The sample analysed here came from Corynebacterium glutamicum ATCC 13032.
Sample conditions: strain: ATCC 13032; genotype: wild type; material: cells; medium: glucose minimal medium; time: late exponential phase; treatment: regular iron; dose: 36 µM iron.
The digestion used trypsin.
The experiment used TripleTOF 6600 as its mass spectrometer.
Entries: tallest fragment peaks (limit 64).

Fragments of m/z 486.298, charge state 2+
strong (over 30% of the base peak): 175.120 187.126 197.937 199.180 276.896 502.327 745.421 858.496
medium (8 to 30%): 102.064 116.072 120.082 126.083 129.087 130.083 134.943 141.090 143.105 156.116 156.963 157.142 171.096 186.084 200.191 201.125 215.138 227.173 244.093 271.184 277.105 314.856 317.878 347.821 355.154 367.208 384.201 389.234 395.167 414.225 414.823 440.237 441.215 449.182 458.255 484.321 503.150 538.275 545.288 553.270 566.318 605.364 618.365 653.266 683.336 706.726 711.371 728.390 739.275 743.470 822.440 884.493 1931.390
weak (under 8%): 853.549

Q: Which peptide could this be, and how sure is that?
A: LLGADLTIR
Confidence in the match: 95%
Next best: n/a

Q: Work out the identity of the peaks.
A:
175.120 → y1+
199.180 → a2+
227.173 → b2+
244.093 → internal GAD
484.321 → y4-H2O+
502.327 → y4+
728.390 → y7-NH3+
745.421 → y7+
858.496 → y8+